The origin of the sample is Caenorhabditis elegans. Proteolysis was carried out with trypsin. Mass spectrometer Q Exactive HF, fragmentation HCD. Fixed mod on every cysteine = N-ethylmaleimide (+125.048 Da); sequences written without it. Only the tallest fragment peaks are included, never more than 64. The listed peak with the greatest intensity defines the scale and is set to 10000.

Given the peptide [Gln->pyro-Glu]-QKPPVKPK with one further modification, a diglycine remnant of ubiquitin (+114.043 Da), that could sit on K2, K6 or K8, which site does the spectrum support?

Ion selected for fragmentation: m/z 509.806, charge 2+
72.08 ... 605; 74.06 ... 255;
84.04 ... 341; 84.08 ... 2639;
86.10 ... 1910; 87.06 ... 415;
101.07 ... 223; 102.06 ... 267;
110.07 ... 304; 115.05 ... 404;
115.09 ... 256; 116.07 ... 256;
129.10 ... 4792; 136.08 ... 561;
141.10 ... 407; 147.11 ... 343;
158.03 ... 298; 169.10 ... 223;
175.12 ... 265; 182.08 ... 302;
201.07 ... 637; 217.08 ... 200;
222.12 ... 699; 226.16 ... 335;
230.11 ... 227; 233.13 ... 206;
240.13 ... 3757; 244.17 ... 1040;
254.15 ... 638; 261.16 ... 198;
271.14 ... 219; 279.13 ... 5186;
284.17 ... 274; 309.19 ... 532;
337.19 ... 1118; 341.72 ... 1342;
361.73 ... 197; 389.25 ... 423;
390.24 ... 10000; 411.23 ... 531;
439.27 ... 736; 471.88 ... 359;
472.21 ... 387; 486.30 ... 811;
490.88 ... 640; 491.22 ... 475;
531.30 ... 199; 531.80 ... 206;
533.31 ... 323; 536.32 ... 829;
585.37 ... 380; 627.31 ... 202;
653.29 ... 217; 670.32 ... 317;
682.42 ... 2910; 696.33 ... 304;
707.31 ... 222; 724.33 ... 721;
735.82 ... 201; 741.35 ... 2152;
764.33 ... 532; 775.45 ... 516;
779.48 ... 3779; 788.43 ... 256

y1 at 147.11, y2 at 244.17 and b6 at 775.45 will fit K6 but will not fit K8. Fits K6, not K2: b2 at 240.13, y6++ at 390.24 and y6 at 779.48. It sits on K6: [Gln->pyro-Glu]-QKPPVK[GG]PK.

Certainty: confident
Ions assigned:
  72.08 imm(V)
  84.04 a1
  84.08 imm(K-NH3)
  101.07 imm(Q)
  129.10 y1-H2O
  147.11 y1
  222.12 b2-H2O
  226.16 y2-H2O
  240.13 b2
  244.17 y2
  309.19 a3
  337.19 b3
  341.72 y5++
  390.24 y6++
  439.27 int PVK[GG]
  486.30 y3
  533.31 b5
  536.32 int PPVK[GG]
  585.37 y4
  682.42 y5
  775.45 b6
  779.48 y6